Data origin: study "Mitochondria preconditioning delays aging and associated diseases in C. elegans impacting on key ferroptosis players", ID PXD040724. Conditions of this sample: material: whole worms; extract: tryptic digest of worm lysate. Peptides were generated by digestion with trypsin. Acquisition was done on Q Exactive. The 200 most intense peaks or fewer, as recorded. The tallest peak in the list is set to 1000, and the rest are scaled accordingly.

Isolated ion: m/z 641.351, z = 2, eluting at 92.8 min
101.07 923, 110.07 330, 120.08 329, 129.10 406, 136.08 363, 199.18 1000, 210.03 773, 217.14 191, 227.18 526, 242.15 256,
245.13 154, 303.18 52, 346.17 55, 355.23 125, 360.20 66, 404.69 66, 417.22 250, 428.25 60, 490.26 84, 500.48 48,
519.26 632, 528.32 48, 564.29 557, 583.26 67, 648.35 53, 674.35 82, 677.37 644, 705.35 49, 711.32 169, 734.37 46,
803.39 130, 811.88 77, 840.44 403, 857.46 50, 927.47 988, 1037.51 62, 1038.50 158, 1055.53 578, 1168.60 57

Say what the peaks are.
303.18 y(2); 417.22 y(3); 564.29 y(4); 677.37 y(5); 840.44 y(6); 927.47 y(7); 1055.53 y(8); 1168.60 y(9); 227.18 b(2); 355.23 b(3); 1037.51 y(8)-H2O; 1038.50 y(8)-NH3; 519.26 y(8)-H2O^2+; 199.18 a(2); 242.15 internal LQ; 101.07 immonium Q; 120.08 immonium F; 136.08 immonium Y

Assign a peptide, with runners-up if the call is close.
ILQSYLFNQR
Reliability: 0.99

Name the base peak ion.
At m/z 199.18: a(2), corresponding to the first 2 residues (IL), charge 1+, minus CO.

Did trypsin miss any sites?
Zero missed sites.